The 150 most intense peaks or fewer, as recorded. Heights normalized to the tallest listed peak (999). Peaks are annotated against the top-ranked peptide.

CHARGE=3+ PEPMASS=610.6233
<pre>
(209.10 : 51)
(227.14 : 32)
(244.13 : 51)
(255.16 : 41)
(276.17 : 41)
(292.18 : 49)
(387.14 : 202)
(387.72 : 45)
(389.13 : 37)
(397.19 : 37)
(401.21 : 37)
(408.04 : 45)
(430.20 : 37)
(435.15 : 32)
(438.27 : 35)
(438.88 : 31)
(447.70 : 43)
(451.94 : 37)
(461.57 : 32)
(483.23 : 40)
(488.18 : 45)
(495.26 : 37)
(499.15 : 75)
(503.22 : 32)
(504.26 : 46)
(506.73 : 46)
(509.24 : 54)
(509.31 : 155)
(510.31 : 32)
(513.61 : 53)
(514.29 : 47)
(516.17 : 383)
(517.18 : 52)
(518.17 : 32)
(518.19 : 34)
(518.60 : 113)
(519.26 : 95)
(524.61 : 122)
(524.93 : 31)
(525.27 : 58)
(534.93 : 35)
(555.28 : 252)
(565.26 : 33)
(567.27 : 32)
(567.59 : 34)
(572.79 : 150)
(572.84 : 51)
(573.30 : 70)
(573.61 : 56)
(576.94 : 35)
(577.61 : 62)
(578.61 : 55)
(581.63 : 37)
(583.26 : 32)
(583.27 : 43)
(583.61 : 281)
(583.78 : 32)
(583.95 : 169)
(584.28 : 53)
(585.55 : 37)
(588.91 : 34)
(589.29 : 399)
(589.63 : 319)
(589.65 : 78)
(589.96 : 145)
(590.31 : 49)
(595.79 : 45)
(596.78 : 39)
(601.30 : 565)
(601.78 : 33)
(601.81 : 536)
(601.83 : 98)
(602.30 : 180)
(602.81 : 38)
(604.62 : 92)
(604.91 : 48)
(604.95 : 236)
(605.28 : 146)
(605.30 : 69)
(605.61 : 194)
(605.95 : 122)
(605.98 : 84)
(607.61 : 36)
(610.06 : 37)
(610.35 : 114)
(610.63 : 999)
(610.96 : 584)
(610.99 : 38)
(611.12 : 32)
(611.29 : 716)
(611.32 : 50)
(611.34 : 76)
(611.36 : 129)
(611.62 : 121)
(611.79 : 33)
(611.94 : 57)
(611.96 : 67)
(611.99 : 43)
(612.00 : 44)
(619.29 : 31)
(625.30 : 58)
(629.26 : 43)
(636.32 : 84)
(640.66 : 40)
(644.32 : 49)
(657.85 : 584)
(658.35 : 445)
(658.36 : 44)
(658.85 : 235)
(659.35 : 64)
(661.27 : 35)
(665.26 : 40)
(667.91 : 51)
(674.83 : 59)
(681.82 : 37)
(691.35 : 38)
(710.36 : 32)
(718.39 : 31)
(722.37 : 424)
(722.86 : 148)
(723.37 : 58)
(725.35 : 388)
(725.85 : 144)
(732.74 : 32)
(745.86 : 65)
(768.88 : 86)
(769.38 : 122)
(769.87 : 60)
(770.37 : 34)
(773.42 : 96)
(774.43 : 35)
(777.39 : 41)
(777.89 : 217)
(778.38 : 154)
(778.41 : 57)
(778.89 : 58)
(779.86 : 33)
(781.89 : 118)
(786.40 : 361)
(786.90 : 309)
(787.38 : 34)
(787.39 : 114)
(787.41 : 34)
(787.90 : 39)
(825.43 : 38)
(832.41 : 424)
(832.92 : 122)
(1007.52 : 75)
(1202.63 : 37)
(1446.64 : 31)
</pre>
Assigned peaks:
438.27	y3
509.31	y4
255.16	y4²⁺
773.42	y6
1007.52	y8
504.26	y8²⁺
572.79	y9²⁺
601.30	y10²⁺
657.85	y11²⁺
722.37	y12²⁺
786.40	y13²⁺
573.61	y14³⁺
387.14	b3
516.17	b4
629.26	b5
447.70	b8²⁺
661.27	b11²⁺
495.26	y8-H2O²⁺
777.39	y13-H2O²⁺
777.89	y13-NH3²⁺
499.15	b4-NH3
565.26	b5-CH4SO
488.18	a4
589.29	prec-CH4SO³⁺
604.62	prec-H2O³⁺
604.95	prec-NH3³⁺
209.10	internal-HA
510.31	y4 M+1
517.18	b4 M+1
518.19	b4 M+2
589.63	prec-CH4SO³⁺ M+1
589.96	prec-CH4SO³⁺ M+2
601.81	y10²⁺ M+1
602.30	y10²⁺ M+2
605.28	prec-NH3³⁺ M+1
605.61	prec-NH3³⁺ M+2
605.95	prec-NH3³⁺ M+3
658.35	y11²⁺ M+1
658.85	y11²⁺ M+2
659.35	y11²⁺ M+3
722.86	y12²⁺ M+1
723.37	y12²⁺ M+2
774.43	y6 M+1
778.38	y13-NH3²⁺ M+1
778.89	y13-NH3²⁺ M+2
786.90	y13²⁺ M+1
787.39	y13²⁺ M+2
787.90	y13²⁺ M+3
Sequence: [-17.0265]-QM[+15.9949]QEIGHAYYTAYKK (secure)
Chemical formula: C83H120N20O25S | Mass error: +1.4 ppm | Cleavages seen: 11 of 14 | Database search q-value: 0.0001 | Stretches of unproven order: Y10-T11, Y13-K15

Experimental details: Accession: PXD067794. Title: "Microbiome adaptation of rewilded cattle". Material from Bos taurus was analysed. Microbial cells washed off faeces with tert-butanol/Tween buffer, bead-beaten in SDS lysis buffer, cleaned by SDS-PAGE, in-gel trypsin digestion; nano-LC-MS/MS on a timsTOF Pro. Conditions of this sample: material: feces; setting: rewilded free-ranging herd, forest and coastal foraging; extract: microbial cell protein, in-gel tryptic digest. The protein sample was treated with trypsin for digestion. Tandem mass spectra were obtained on timsTOF Pro.